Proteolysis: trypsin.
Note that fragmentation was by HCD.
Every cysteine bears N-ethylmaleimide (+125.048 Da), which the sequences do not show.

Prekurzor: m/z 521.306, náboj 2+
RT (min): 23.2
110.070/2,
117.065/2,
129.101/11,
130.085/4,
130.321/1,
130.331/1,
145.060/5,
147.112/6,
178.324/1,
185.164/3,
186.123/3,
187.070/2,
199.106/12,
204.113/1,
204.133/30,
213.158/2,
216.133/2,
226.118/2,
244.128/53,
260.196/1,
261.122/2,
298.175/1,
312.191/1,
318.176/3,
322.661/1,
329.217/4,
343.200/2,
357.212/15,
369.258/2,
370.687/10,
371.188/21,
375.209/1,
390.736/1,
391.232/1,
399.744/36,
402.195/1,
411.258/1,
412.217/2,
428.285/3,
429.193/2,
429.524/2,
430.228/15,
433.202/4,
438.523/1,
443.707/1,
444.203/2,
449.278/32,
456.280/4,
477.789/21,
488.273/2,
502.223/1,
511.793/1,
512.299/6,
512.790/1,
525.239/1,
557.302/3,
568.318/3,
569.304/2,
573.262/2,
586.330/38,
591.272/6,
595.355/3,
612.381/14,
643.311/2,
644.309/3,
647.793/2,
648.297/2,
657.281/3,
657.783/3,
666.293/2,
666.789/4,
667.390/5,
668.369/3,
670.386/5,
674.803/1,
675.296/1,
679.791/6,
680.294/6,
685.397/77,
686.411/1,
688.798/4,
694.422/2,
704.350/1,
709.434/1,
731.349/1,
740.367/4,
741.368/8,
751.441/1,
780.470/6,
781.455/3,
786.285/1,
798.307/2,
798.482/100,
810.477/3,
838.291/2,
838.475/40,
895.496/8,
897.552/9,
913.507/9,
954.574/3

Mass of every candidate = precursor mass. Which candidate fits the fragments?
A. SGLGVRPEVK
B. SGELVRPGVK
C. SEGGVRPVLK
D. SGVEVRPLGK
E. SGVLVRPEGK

(E)

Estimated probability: 0.99
Matched peaks: 798.482 [y7], 685.397 [y6], 244.128 [b3], 838.475 [b8], 586.330 [y5], 399.744 [y7^2], 449.278 [y8^2], 204.133 [y2], 477.789 [y9^2], 357.212 [b4], 430.228 [y4], 612.381 [b6], 129.101 [y1-18], 897.552 [y8], 895.496 [b9], 512.299 [prec-18^2], 147.112 [y1], 780.470 [y7-18], 145.060 [b2], 667.390 [y6-18], 329.217 [a4], 456.280 [b5], 130.085 [y1-17], 185.164 [VL-28 internal], 668.369 [y6-17], 186.123 [y2-18], 781.455 [y7-17], 595.355 [b6-17], 810.477 [a8], 428.285 [a5], 954.574 [y9], 568.318 [y5-18], 213.158 [VL internal], 569.304 [y5-17], 343.200 [y6^2], 216.133 [a3], 117.065 [a2], 412.217 [y4-18], 226.118 [b3-18], 187.070 [EG internal], 369.258 [LVR internal], 390.736 [y7-18^2], 709.434 [b7], 512.790 [prec-17^2], 391.232 [y7-17^2]